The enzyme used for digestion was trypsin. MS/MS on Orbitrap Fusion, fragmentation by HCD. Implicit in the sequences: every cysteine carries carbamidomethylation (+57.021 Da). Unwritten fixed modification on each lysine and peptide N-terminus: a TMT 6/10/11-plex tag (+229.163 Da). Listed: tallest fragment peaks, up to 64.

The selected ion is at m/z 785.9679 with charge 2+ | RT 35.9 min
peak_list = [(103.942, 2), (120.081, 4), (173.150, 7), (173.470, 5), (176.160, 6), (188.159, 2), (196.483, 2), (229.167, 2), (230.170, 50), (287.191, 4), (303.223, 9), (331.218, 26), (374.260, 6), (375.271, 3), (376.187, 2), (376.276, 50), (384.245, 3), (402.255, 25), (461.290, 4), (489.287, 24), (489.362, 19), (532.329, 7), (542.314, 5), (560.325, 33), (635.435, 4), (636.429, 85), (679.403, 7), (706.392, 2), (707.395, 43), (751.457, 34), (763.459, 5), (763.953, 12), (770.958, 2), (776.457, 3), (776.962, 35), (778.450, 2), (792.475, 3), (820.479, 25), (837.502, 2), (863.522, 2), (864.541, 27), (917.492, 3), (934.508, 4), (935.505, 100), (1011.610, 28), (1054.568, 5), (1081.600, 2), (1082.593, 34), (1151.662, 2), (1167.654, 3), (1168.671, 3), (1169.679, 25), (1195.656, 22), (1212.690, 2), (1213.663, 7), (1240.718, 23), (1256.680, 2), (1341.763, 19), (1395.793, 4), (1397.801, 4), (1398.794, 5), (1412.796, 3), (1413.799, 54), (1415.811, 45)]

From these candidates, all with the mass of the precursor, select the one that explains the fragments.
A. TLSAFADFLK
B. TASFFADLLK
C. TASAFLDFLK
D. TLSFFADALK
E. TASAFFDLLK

Answer: C

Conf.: 99%
Annotated peaks: 376.276 -> y1, 489.362 -> y2, 636.429 -> y3, 751.457 -> y4, 864.541 -> y5, 1011.610 -> y6, 1169.679 -> y8, 1240.718 -> y9, 331.218 -> b1, 402.255 -> b2, 489.287 -> b3, 560.325 -> b4, 707.395 -> b5, 820.479 -> b6, 935.505 -> b7, 1195.656 -> b9, 1151.662 -> y8-18, 384.245 -> b2-18, 542.314 -> b4-18, 917.492 -> b7-18, 303.223 -> a1, 374.260 -> a2, 461.290 -> a3, 532.329 -> a4, 679.403 -> a5, 776.962 -> prec-18(2+), 376.187 -> internal FLD, 120.081 -> F immonium, 230.170 -> intact tag